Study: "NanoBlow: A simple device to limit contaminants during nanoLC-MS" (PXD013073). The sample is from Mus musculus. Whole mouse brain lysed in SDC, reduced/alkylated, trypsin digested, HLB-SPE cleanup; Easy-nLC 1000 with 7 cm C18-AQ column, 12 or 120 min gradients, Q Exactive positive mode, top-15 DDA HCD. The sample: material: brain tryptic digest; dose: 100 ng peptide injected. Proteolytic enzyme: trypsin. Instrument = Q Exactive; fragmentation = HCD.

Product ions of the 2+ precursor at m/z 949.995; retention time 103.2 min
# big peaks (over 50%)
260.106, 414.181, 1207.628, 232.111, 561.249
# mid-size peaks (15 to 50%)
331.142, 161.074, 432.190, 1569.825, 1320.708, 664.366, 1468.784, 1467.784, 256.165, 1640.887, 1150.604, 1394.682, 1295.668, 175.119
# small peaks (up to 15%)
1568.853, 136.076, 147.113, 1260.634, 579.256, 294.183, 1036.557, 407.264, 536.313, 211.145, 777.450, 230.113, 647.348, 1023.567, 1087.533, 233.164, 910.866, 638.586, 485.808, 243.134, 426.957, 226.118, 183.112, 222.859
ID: (+57.02)-MAATFIGNSTAIQELFK
Certainty: 75%
Competing matches: something else (25%)
Precursor neutral mass: 1897.975 Da
Assignments: y1 = 147.113; a1 = 161.074; a2 = 232.111; int(EL) = 243.134; b2 = 260.106; y2 = 294.183; b3 = 331.142; y3 = 407.264; b4-H2O = 414.181; b4 = 432.190; y4 = 536.313; b5-H2O = 561.249; b5 = 579.256; y5-NH3 = 647.348; y5 = 664.366; y6 = 777.450; y9 = 1036.557; y10 = 1150.604; y11 = 1207.628; y12 = 1320.708; y13 = 1467.784; y13 isotope = 1468.784